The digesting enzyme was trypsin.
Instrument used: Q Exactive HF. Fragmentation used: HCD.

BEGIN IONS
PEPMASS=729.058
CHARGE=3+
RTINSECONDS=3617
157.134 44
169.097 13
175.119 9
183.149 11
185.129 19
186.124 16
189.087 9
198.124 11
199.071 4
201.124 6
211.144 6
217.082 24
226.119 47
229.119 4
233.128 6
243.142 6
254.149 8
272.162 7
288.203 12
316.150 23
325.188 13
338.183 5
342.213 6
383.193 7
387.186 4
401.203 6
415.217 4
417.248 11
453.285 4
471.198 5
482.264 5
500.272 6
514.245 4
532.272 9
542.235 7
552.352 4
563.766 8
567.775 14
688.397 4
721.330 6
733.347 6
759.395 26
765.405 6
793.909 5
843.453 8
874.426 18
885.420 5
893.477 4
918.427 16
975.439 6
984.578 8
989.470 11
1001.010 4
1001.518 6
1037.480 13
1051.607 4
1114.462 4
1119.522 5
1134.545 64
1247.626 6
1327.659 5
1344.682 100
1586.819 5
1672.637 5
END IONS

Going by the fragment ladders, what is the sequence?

The 3+ precursor ion, m/z 729.058, has neutral mass 2184.152 Da.

y ladder, read from the C-terminal end, beginning with water plus a proton (19.018):
y1 175.119: +156.101 = R
y2 288.203: +113.084 = L/I
y3 417.248: +129.045 = E
y4 532.272: +115.024 = D
y6 759.395: +227.123 = maybe A + R, or L/I + N, or Q + V; order not shown
y7 874.426: +115.031 = D
y8 1037.480: +163.054 = Y
y9 1134.545: +97.065 = P
y10 1247.626: +113.081 = L/I
y11 1344.682: +97.056 = P
y13 1586.819: +242.137 = maybe E + L/I, or K + N; order not shown
From the end of the y ladder to the whole peptide (MH+): 598.34 = an open gap

b ions: N-terminus first, starting mass one proton (1.007):
b2 185.129: +184.122 = maybe A + L/I; order not shown
b3 272.162: +87.033 = S
b4 401.203: +129.041 = E
b5 500.272: +99.069 = V
b 1051.607: +551.335 = an open gap

The complement of y 1586.819 lies 99.08 from b 500.272: V

Partial sequence: <gap 184.122>SEVV<gap 242.137>PLPYD<gap 227.123>DELR. Each L may be isoleucine.

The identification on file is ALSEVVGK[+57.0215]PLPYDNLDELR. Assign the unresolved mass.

184.122: AL, 184.121 by calculation
242.137: GK[+57.0215], 242.138 by calculation
227.123: NL, 227.127 by calculation
Whole peptide: calculated 2184.143 Da, measured 2184.152.

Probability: 0.90
Fragment assignments: [(157.134, "a2"), (175.119, "y1"), (183.149, "int(PL-28)"), (185.129, "b2"), (189.087, "int(SE-28)"), (199.071, "int(SE-18)"), (201.124, "int(LS)"), (211.144, "int(PL)"), (217.082, "int(SE)"), (229.119, "int(EV)"), (254.149, "b3-18"), (272.162, "b3"), (288.203, "y2"), (316.150, "int(SEV)"), (342.213, "int(VGK[+57.0215])"), (383.193, "b4-18"), (401.203, "b4"), (415.217, "int(SEVV)"), (417.248, "y3"), (453.285, "int(GK[+57.0215]PL)"), (482.264, "b5-18"), (500.272, "b5"), (532.272, "y4"), (567.775, "y9^2+"), (759.395, "y6"), (765.405, "y12^2+"), (793.909, "y13^2+"), (843.453, "y14^2+"), (874.426, "y7"), (1001.010, "y17^2+"), (1001.518, "y17^2+ isotope"), (1037.480, "y8"), (1051.607, "b10"), (1134.545, "y9"), (1247.626, "y10"), (1327.659, "y11-17"), (1344.682, "y11"), (1586.819, "y13")]